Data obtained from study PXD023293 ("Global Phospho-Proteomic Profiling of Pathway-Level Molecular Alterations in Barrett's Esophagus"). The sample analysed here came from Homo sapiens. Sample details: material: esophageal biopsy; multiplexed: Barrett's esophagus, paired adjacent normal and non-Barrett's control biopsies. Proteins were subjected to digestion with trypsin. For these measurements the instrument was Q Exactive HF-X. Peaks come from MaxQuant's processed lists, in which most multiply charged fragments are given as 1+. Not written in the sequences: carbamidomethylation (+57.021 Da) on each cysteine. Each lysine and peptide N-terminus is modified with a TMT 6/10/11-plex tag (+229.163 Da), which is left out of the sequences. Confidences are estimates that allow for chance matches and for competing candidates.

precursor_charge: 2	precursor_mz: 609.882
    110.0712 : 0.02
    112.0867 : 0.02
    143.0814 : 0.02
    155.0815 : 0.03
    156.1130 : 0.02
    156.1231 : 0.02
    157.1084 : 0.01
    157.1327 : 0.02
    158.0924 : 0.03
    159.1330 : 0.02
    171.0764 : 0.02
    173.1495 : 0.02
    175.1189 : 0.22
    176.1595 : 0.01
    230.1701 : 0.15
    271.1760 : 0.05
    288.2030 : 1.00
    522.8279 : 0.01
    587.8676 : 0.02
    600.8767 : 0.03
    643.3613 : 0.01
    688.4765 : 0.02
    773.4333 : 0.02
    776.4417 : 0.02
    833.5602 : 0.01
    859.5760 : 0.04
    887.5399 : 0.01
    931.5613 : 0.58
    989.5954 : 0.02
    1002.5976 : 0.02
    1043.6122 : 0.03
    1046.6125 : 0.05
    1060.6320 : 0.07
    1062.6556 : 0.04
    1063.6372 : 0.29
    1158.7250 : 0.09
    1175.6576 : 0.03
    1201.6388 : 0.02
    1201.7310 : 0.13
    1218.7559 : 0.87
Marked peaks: 112.0867: immonium R-17; 157.1084: y(1)-18; 158.0924: y(1)-17; 175.1189: y(1); 230.1701: tag ion; 271.1760: y(2)-17; 288.2030: y(2); 522.8279: b(6)^2; 600.8767: precursor-18^2; 688.4765: b(2); 931.5613: b(5); 1218.7559: precursor
Ranking:
* TKAGDLR [0.70]
Neutral mass: 1217.749 Da